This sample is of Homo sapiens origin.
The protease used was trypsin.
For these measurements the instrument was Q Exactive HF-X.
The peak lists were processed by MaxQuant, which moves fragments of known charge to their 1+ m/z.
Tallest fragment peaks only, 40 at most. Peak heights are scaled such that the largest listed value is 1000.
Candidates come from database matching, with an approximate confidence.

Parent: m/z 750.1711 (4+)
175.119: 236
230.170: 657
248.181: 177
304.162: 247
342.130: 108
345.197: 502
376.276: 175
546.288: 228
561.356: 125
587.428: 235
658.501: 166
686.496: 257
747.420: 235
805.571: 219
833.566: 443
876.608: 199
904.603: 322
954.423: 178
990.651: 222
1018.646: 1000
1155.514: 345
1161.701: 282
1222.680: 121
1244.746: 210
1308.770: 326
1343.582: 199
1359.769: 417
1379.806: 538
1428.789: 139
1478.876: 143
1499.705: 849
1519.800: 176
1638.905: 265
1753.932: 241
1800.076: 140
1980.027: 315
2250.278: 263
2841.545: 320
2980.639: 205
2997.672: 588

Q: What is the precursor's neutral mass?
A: Taking the proton mass 1.00728 off the m/z and then multiplying by 4 gives 2996.655 Da.

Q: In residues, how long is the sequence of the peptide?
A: 19 residues long.

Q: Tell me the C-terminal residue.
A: Residue: lysine (K).

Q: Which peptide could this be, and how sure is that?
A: (tmt)-K(tmt)VFANPEDC(cam)VAFGK(tmt)GENAK(tmt)
Estimated probability: 99%
Other possibilities: n/a

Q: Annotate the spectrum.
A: 230.170 [whole tag] | 342.130 [internal-PED] | 376.276 [y1] | 561.356 [y3] | 587.428 [b1] | 658.501 [a2] | 686.496 [b2] | 747.420 [y5] | 805.571 [a3] | 833.566 [b3] | 876.608 [a4] | 904.603 [b4] | 990.651 [a5] | 1018.646 [b5] | 1161.701 [y7] | 1244.746 [b7] | 1308.770 [y8] | 1359.769 [b8] | 1379.806 [y9] | 1478.876 [y10] | 1519.800 [b9] | 1638.905 [y11] | 1753.932 [y12] | 1980.027 [y14] | 2997.672 [prec]

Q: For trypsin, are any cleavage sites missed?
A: Missed cleavage count: 2; located after K1 and K14.